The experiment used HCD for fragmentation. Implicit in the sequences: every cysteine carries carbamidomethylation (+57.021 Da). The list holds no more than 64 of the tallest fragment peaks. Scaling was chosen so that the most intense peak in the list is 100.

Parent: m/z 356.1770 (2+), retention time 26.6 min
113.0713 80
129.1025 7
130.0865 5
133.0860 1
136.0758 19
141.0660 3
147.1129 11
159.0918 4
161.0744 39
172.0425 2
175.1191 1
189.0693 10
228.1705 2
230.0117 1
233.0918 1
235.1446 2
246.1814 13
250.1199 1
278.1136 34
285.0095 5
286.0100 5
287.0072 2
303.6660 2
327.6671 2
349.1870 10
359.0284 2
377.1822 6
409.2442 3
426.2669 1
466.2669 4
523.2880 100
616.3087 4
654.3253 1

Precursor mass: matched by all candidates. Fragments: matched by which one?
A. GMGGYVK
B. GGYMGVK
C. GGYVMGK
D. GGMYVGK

Pick A, GMGGYVK.

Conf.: firm
Peak labels: 147.11 [y1+]; 246.18 [y2+]; 409.24 [y3+]; 466.27 [y4+]; 523.29 [y5+]; 654.33 [y6+]; 327.67 [y6++]; 189.07 [b2+]; 129.10 [y1-H2O+]; 130.09 [y1-NH3+]; 228.17 [y2-H2O+]; 161.07 [a2+]; 278.11 [int GGY]; 377.18 [int GGYV]; 136.08 [imm(Y)]